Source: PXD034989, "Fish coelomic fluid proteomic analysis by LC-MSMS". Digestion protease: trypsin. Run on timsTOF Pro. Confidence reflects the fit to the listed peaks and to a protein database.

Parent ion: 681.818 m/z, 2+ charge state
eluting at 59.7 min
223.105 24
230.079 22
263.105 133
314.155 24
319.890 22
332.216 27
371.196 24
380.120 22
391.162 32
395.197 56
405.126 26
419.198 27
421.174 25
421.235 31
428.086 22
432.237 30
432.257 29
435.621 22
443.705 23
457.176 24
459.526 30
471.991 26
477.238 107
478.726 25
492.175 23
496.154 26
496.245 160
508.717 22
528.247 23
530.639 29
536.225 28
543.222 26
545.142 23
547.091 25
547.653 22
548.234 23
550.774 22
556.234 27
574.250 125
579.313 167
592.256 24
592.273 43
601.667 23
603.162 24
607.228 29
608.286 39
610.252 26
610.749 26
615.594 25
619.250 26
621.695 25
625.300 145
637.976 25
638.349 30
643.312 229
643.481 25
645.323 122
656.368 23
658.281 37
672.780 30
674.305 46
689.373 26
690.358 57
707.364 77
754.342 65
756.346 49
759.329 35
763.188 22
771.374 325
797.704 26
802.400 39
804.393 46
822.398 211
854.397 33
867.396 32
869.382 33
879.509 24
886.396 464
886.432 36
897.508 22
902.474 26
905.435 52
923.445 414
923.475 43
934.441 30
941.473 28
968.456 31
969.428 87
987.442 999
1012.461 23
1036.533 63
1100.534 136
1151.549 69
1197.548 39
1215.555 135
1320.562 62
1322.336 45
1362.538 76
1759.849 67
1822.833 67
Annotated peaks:
  987.442 y8+
  886.396 y7+
  923.445 y8-CH4SO+
  771.374 y6+
  643.312 y5+
  822.398 y7-CH4SO+
  579.313 y5-CH4SO+
  496.245 y4+
  625.300 y5-H2O+
  1100.534 y9+
  1215.555 y10+
  263.105 b2+
  574.250 b5-H2O+
  477.238 b4+
  969.428 y8-H2O+
  754.342 y6-NH3+
  1036.533 y9-CH4SO+
  395.197 y3+
  608.286 y10++
  1197.548 y10-H2O+
  869.382 y7-NH3+
  391.162 internal DQF
  867.396 b7+
  592.256 b5+
  443.705 y7++
  550.774 y9++
Potential peptides:
1. FDITDQFTM(+15.99)TK (99%)
Theoretical neutral mass: 1361.6173 Da
Intensity explained: 63%
Cleavages seen: 8 of 10
Protein: Secreted protein (LOC123726114, A0ABM3CPU3)
Observed mass: 1361.621 Da